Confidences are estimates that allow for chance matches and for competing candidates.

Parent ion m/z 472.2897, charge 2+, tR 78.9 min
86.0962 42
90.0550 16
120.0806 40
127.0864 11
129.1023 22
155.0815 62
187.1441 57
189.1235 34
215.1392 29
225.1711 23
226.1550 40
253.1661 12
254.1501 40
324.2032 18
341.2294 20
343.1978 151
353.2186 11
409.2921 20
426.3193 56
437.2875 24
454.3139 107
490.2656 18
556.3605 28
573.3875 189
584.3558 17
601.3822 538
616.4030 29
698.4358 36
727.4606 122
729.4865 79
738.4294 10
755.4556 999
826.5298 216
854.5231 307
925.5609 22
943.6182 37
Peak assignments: y1 at 90.0550, y2 at 189.1235, y4 at 343.1978, y5 at 490.2656, b3 at 341.2294, b4 at 454.3139, b5 at 601.3822, b6 at 698.4358, b7 at 755.4556, b8 at 854.5231, b2-NH3 at 253.1661, b3-NH3 at 324.2032, b4-NH3 at 437.2875, b5-NH3 at 584.3558, b7-NH3 at 738.4294, a4 at 426.3193, a5 at 573.3875, a7 at 727.4606, a8 at 826.5298, internal-PG-CO at 127.0864, internal-PG at 155.0815, internal-PGV at 254.1501, imm. L/I at 86.0962, imm. F at 120.0806
ID: RLALFPGVA
P(correct): 99%
Elemental formula: C45H74N12O10; Monoisotopic mass: 942.5651 Da; Error: -0.3 ppm; Share of listed intensity explained: 89%; Source protein: Protein disulfide-isomerase A3 (PDIA3, P30101); Protein positions: 5-13; Precursor neutral mass: 942.565 Da

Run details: The sample is from Homo sapiens. Sample details: run type: fraction series; strain: SK-N-MC expressing HLA-A*02:01; material: cells; health: Ewing sarcoma; treatment: untreated; extract: HLA class I peptides (bb7.2 immunoprecipitation); fraction: 10. The analysis was done without digesting the sample with a protease. Spectrometer: Orbitrap Fusion.